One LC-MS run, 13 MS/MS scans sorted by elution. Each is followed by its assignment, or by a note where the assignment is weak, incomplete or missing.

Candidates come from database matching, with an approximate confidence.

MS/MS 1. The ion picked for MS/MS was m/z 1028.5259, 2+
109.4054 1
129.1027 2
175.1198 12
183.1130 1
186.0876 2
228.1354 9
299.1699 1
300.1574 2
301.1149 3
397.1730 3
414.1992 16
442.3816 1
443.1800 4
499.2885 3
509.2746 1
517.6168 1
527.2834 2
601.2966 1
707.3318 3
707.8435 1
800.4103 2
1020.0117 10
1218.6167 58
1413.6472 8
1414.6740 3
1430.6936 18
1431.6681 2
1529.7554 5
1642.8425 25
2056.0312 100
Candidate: LNADIVPDKNGNMTQNRR [90%]
Modifications: none
Molecular formula: C83H142N30O29S
Calculated monoisotopic mass: 2055.0280 Da
Order taken from the database: L1-N2, P7-D8, K9-R17
Assignments: 175.12: y1; 1218.62: y10; 1430.69: y12; 1529.76: y13; 1642.84: y14; 228.14: b2; 299.17: b3; 414.20: b4; 527.28: b5; 601.30: y10-NH3^2; 1413.65: y12-NH3; 707.33: y12-NH3^2; 397.17: b4-NH3; 509.27: b5-H2O; 499.29: a5; 1020.01: precursor-NH3^2; 2056.03: precursor; 186.09: internal-NA; 300.16: internal-ADI; 301.11: internal-NAD

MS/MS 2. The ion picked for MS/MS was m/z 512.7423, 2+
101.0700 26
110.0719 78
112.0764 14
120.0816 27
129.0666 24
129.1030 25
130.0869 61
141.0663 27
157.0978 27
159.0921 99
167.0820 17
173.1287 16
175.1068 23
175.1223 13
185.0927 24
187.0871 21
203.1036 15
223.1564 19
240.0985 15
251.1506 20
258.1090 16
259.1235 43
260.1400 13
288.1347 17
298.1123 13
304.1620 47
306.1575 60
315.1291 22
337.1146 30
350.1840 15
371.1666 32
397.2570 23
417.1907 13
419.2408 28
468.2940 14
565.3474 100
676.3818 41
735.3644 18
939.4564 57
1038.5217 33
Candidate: M(+15.99)C(+57.02)MLNIAR [30%]; alternatively MC(+57.02)M(+15.99)LNIAR [25%]
The fragments leave the site open.
Assignments (first sequence): 175.12: y1
Apparently also in the isolation window: ANEQITWQPAHIK, charge 3, m/z 512.61; its peaks: 315.13: b3; 397.26: y3; 468.29: y4; 565.35: y5

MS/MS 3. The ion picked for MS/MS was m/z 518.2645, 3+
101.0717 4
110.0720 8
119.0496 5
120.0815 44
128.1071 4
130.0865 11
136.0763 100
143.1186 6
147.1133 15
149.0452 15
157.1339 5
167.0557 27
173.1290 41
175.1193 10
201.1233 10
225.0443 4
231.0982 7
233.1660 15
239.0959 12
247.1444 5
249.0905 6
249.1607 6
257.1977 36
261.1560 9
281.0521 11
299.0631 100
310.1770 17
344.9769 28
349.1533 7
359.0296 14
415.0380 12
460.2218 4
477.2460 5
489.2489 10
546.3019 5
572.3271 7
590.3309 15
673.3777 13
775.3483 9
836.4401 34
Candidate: KNAYLYM(+15.99)TEIYK [90%]
Modifications: oxidation on M7
Molecular formula: C72H109N15O21S
Calculated monoisotopic mass: 1551.7643 Da
Order taken from the database: K1-Y4, Y6-I10
Assignments: 147.11: y1; 310.18: y2; 477.25: b4; 590.33: b5; 130.09: y1-NH3; 460.22: b4-NH3; 572.33: b5-H2O; 349.15: internal-NAY; 136.08: imm. Y

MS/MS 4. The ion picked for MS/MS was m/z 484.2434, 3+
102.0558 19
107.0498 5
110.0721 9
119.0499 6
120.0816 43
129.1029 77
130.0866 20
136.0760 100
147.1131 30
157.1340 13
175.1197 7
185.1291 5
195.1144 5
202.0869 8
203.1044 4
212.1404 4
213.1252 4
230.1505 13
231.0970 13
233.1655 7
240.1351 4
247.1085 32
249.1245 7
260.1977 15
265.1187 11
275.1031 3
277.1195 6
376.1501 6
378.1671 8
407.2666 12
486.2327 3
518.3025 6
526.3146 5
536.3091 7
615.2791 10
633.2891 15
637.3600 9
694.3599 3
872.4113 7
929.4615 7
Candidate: EYTKEYTEFLK [99%]
Modifications: none
Molecular formula: C68H99N13O22
Calculated monoisotopic mass: 1449.7028 Da
Order taken from the database: E1-K4, E5-Y6
Assignments: 147.11: y1; 260.20: y2; 407.27: y3; 536.31: y4; 637.36: y5; 929.46: y7; 129.10: y1-H2O; 130.09: y1-NH3; 518.30: y4-H2O; 275.10: b2-H2O; 376.15: b3-H2O; 633.29: b5-H2O; 102.06: a1; 265.12: a2; 203.10: internal-TE-CO; 212.14: internal-TK-H2O; 230.15: internal-TK; 231.10: internal-TE; 249.12: internal-EF-CO; 277.12: internal-EF; 378.17: internal-TEF; 120.08: imm. F; 136.08: imm. Y

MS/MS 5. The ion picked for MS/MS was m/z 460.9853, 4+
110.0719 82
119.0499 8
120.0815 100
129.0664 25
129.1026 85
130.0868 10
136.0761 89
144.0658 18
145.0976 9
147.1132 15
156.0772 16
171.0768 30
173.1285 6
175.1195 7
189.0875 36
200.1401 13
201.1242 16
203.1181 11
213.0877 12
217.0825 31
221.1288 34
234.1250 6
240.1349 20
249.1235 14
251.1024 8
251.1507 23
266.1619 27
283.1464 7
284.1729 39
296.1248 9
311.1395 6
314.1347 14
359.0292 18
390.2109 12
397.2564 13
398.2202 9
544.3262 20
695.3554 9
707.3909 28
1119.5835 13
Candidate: TDTFEKPDTVYFLHK [99%]
Modifications: none
Molecular formula: C86H125N19O26
Calculated monoisotopic mass: 1839.9043 Da
Order taken from the database: T1-D2, T3-K6, P7-V10
Assignments: 147.11: y1; 284.17: y2; 397.26: y3; 544.33: y4; 707.39: y5; 1119.58: y9; 217.08: b2; 129.10: y1-H2O; 130.09: y1-NH3; 266.16: y2-H2O; 189.09: a2; 173.13: internal-TV-CO; 201.12: internal-TV; 213.09: internal-PD; 221.13: internal-TF-CO; 249.12: internal-TF; 251.15: internal-LH; 283.15: internal-YF-CO; 296.12: internal-PDT-H2O; 311.14: internal-YF; 314.13: internal-PDT; 398.22: internal-FLH; 110.07: imm. H; 120.08: imm. F; 136.08: imm. Y

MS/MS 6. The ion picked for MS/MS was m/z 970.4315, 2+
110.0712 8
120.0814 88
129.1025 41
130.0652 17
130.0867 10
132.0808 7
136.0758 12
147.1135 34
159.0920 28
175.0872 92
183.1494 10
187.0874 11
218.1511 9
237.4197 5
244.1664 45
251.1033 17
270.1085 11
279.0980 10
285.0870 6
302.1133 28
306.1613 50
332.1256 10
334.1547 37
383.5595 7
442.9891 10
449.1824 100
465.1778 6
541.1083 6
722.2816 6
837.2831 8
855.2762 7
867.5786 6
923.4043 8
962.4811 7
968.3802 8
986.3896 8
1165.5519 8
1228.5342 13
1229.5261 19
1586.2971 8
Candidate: FWDYVAEM(+15.99)GDEHSIPK [90%]
Modifications: oxidation on M8
Molecular formula: C88H122N20O28S
Calculated monoisotopic mass: 1938.8458 Da
Order taken from the database: F1-W2, Y4-I14
Assignments: 147.11: y1; 244.17: y2; 334.15: b2; 449.18: b3; 129.10: y1-H2O; 130.09: y1-NH3; 1165.55: y11-CH4SO; 306.16: a2; 251.10: internal-DY-CO; 279.10: internal-DY; 302.11: internal-WD; 465.18: internal-WDY; 110.07: imm. H; 120.08: imm. F; 136.08: imm. Y; 159.09: imm. W

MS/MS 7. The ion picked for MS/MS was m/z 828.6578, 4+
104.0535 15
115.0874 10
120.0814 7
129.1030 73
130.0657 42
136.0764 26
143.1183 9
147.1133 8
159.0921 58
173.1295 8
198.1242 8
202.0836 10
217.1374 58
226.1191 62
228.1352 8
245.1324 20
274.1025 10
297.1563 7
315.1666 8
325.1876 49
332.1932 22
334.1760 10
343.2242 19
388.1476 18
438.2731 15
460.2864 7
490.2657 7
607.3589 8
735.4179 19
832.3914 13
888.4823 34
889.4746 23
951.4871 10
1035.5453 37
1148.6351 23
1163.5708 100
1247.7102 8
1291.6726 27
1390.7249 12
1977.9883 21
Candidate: MLYGLGDGLNNWSINSADVKPDTDGAFKGQK [90%]
Modifications: none
Molecular formula: C145H223N39O48S
Calculated monoisotopic mass: 3310.5928 Da
Order taken from the database: M1-L2, Y3-W12, S13-D18, P21-D22, T23-D24, G25-A26, G29-Q30
Assignments: 147.11: y1; 332.19: y3; 460.29: y4; 607.36: y5; 735.42: y7; 951.49: y9; 1163.57: y11; 1291.67: y12; 1390.72: y13; 1977.99: y19; 245.13: b2; 129.10: y1-H2O; 315.17: y3-NH3; 217.14: a2; 202.08: internal-NS; 228.14: internal-LN; 274.10: internal-SAD; 334.18: internal-LYG; 388.15: internal-NSAD; 104.05: imm. M; 120.08: imm. F; 136.08: imm. Y; 159.09: imm. W
Apparently also in the isolation window: ALPQVIFPSTINATGK, charge 2, m/z 828.97; its peaks: 490.27: y5; 888.48: y9; 1035.55: y10; 1148.64: y11

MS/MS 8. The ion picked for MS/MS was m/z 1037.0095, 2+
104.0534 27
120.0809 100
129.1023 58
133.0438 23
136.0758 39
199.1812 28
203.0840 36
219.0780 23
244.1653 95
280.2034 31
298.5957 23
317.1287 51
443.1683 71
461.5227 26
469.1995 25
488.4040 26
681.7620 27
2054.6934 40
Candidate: MANIM(+15.99)QLETLFTEQYPK [60%]
Assignments: 244.17: y2; 203.08: b2; 317.13: b3; 129.10: y1-H2O; 104.05: imm. M; 120.08: imm. F; 136.08: imm. Y

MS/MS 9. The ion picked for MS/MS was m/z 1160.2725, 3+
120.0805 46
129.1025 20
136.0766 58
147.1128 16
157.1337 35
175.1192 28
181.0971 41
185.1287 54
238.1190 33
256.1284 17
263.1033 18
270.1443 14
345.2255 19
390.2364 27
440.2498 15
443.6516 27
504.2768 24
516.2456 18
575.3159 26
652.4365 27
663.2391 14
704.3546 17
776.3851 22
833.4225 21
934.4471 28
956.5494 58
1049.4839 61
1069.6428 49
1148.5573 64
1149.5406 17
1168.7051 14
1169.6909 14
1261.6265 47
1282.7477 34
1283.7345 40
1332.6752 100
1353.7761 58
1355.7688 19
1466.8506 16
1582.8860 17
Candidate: IAFDSIEIDAKEYLIGPTAVALVDTEEANTAAK [90%]
Modifications: none
Molecular formula: C155H248N36O54
Calculated monoisotopic mass: 3477.7767 Da
Order taken from the database: I1-A2, F3-E7, I8-E12, Y13-A21, T25-E26, T30-A32
Assignments: 147.11: y1; 390.24: y4; 504.28: y5; 575.32: y6; 704.35: y7; 934.45: y9; 1049.48: y10; 1148.56: y11; 1261.63: y12; 185.13: b2; 776.39: b7; 1332.68: b12; 129.10: y1-H2O; 516.25: b5-H2O; 157.13: a2; 238.12: internal-GPT-H2O; 256.13: internal-GPT; 263.10: internal-FD; 270.14: internal-PTA; 440.25: internal-PTAVA; 120.08: imm. F; 136.08: imm. Y
Apparently also in the isolation window: ITSGYSGADLANVINEAALLAVR, charge 2, m/z 1159.63; its peaks: 175.12: y1; 345.23: y3; 956.55: y9; 1069.64: y10; 1168.71: y11; 1282.75: y12

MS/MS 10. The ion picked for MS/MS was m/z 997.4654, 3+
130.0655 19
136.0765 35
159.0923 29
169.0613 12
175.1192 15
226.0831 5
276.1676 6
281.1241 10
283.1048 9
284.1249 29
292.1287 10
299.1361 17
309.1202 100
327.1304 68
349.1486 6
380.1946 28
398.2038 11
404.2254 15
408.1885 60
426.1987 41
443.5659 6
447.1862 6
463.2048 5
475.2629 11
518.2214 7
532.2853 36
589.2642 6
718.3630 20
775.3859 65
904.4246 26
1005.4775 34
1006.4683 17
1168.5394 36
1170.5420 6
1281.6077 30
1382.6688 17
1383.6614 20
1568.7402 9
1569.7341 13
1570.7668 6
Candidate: ANGTVYQGNPADYAWTLYTEGWGAGATR [90%]
Modifications: none
Molecular formula: C134H188N36O43
Calculated monoisotopic mass: 2989.3631 Da
Order taken from the database: A1-A14, T16-L17, G25-A26
Assignments: 175.12: y1; 276.17: y2; 404.23: y4; 475.26: y5; 532.29: y6; 718.36: y7; 775.39: y8; 904.42: y9; 1005.48: y10; 1168.54: y11; 1382.67: y13; 1568.74: y14; 169.06: b2-NH3; 226.08: b3-NH3; 327.13: b4-NH3; 426.20: b5-NH3; 589.26: b6-NH3; 284.12: internal-PAD; 292.13: internal-YQ; 349.15: internal-YQG; 447.19: internal-PADY; 518.22: internal-PADYA; 136.08: imm. Y; 159.09: imm. W; 1383.66: y13 iso1; 1569.73: y14 iso1

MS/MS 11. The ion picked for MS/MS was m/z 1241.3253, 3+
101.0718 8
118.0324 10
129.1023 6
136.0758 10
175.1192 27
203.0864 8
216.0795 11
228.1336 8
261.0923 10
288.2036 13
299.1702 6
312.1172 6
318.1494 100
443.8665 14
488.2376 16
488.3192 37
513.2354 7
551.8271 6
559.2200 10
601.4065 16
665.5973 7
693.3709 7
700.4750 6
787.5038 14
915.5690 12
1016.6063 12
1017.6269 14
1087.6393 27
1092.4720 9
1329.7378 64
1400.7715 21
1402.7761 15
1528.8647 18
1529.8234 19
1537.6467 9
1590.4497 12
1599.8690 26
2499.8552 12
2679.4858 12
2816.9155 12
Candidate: EMVDYTKNQILVQSGTAMLAQANQATQSVLSLLR [90%]
Modifications: none
Molecular formula: C159H269N45O53S2
Calculated monoisotopic mass: 3720.9179 Da
Order taken from the database: E1-M2, V3-L19, N23-Q24, S31-L32
Assignments: 175.12: y1; 288.20: y2; 488.32: y4; 601.41: y5; 700.48: y6; 787.50: y7; 915.57: y8; 1016.61: y9; 1087.64: y10; 1329.74: y12; 1400.77: y13; 1528.86: y14; 1599.87: y15; 261.09: b2; 1092.47: b9-NH3; 203.09: internal-AM; 228.13: internal-VQ; 101.07: imm. Q; 136.08: imm. Y

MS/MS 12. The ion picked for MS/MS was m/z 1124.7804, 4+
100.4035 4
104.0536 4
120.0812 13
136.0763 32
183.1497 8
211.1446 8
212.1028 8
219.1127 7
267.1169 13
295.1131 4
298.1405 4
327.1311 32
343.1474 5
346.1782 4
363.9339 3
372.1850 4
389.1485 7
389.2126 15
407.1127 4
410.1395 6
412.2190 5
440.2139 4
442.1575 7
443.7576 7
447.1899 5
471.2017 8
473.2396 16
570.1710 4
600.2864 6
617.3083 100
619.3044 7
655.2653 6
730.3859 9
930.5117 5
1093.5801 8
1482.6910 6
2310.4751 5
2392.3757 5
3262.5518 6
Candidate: YMDC(+57.02)LPAYDLEFFRVDEPTEPLFDPNDLYSLLPMNQK [60%]
Assignments: 389.21: y3; 617.31: y5; 730.39: y6; 930.51: y8; 1093.58: y9; 295.11: b2; 410.14: b3; 570.17: b4; 372.19: y3-NH3; 600.29: y5-NH3; 267.12: a2; 183.15: internal-LP-CO; 211.14: internal-LP; 212.10: internal-PN; 327.13: internal-DPN; 343.15: internal-PMN; 389.15: internal-DC(+57.02)L; 440.21: internal-PNDL; 442.16: internal-DPND; 447.19: internal-PAYD; 471.20: internal-PMNQ; 473.24: internal-PLFD; 104.05: imm. M; 120.08: imm. F; 136.08: imm. Y

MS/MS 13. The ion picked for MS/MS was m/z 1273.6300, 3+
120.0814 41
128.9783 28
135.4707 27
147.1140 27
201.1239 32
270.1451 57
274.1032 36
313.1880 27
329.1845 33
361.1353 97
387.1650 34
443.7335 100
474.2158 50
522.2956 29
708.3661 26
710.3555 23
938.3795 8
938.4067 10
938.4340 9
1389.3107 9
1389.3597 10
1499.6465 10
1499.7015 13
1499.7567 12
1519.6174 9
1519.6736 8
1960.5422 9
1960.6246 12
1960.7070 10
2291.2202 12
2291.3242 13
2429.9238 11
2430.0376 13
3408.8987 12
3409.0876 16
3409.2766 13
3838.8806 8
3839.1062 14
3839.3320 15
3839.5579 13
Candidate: ISSADPSNSSSAFAQLTNILLAMGGYEDAKAWEFVK [60%]
Assignments: 147.11: y1; 522.30: y4; 708.37: y5; 1499.70: y13; 201.12: b2; 474.22: b5; 270.15: b3-H2O; 274.10: internal-SAD; 313.19: internal-AQL; 361.14: internal-SSAD; 387.17: internal-AWE; 120.08: imm. F

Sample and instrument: Experimental condition: material: cell pellet. The protease here was trypsin. Tandem mass spectra were obtained on Q Exactive.